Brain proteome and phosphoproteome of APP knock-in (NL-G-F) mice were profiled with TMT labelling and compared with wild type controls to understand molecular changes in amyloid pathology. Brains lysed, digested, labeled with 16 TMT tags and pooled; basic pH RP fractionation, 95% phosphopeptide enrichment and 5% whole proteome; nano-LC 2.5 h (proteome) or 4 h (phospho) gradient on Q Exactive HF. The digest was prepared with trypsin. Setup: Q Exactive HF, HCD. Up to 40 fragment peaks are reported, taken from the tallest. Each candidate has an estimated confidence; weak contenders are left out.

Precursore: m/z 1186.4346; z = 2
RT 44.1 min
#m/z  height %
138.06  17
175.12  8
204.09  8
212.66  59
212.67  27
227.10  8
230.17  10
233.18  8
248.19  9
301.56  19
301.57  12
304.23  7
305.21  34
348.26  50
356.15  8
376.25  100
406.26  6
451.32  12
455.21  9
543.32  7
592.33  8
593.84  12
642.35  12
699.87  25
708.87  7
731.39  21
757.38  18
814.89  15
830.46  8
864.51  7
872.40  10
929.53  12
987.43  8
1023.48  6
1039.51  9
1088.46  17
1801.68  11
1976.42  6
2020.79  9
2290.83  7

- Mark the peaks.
  227.10 PE internal, 305.21 cleaved tag, 348.26 a1, 356.15 PEE internal, 376.25 b1, 455.21 PEEV internal, 642.35 b9-98^2, 699.87 b10-98^2, 731.39 b4, 757.38 b11-98^2, 814.89 b12-98^2, 830.46 b5, 872.40 b13-98^2, 929.53 b6, 987.43 b15-98^2

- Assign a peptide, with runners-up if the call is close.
  (+304.21)-APEEVVRES(+79.97)DDDDDDS(+79.97)D
Conf.: high

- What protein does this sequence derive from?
  WD repeat-containing protein 55 (Wdr55, Q9CX97), residues 372 to 388.